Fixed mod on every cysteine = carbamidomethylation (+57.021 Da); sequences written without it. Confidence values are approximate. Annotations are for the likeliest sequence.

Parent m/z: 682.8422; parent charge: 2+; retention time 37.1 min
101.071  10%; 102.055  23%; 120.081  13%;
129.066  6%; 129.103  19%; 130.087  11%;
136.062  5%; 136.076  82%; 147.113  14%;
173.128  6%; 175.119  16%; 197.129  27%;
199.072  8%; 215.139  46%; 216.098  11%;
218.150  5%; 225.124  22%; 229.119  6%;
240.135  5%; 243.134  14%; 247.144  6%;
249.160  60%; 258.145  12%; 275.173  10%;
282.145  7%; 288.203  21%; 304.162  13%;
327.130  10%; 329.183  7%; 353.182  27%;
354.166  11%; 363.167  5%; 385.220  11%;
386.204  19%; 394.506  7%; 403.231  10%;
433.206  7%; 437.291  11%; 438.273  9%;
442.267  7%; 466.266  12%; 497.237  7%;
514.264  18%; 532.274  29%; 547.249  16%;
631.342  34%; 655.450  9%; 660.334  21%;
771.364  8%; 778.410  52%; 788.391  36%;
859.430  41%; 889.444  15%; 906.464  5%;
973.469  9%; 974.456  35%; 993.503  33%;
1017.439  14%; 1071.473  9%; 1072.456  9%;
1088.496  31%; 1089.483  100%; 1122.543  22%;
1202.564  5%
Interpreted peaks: Q immonium = 101.071 | a1 = 102.055 | F immonium = 120.081 | y1-H2O = 129.103 | y1-NH3 = 130.087 | y1 = 147.113 | a2 = 215.139 | b2-H2O = 225.124 | b2 = 243.134 | y2-NH3 = 258.145 | y2 = 275.173 | b3-H2O = 354.166 | internal-SQF = 363.167 | y3-H2O = 385.220 | y3-NH3 = 386.204 | y3 = 403.231 | y4-H2O = 514.264 | y4 = 532.274 | y5 = 631.342 | y6 = 778.410 | y7-NH3 = 889.444 | y7 = 906.464 | y8 = 993.503 | y9 = 1122.543
Leading candidate: ELESQFVEQQK, probability 0.99
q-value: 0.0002 | Protein: Major capsid protein E (FUT82_00560, A0A0B7GZV8) | Order not shown by the fragments: E1-L2

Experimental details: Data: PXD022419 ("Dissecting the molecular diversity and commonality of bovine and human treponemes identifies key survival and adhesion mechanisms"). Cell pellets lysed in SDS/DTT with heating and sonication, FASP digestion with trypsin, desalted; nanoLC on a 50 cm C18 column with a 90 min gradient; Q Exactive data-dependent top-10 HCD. Experimental condition: organism: Treponema phagedenis; material: cell pellet. Proteins were digested with trypsin. Source instrument: Q Exactive.